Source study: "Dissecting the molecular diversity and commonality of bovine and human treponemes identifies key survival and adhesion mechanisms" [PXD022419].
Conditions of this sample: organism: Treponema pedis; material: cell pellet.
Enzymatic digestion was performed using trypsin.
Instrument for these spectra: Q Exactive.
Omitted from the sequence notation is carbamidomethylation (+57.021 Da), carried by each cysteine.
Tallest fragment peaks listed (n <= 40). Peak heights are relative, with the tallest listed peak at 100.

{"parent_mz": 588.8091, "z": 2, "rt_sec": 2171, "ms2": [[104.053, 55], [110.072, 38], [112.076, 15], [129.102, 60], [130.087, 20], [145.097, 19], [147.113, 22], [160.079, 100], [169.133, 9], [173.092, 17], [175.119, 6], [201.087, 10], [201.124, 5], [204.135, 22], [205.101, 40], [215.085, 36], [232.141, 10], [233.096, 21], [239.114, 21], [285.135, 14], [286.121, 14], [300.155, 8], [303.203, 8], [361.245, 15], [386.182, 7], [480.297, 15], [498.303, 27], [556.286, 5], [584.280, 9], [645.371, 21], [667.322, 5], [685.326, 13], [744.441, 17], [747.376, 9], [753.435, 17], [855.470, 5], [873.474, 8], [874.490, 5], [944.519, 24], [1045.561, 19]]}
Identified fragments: y1-18 = 129.102 | imm(M) = 104.053 | a2 = 205.101 | imm(H) = 110.072 | b2-18 = 215.085 | y4 = 498.303 | y8 = 944.519 | y1 = 147.113 | int HT = 239.114 | b2 = 233.096 | y5 = 645.371 | y1-17 = 130.087 | int TA-28 = 145.097 | y9 = 1045.561 | y6 = 744.441 | int TA = 173.092 | y4-18 = 480.297 | y3 = 361.245 | b3-18 = 286.121 | int FH = 285.135 | int AE = 201.087 | int AEV = 300.155 | y7 = 873.474 | int FHT = 386.182 | y7-18 = 855.470
Putative peptide: MTAEVFHTLK, confident, 99%
Theoretical neutral mass: 1175.6009 Da
Matched intensity: 70%
Cleavages seen: 8 of 9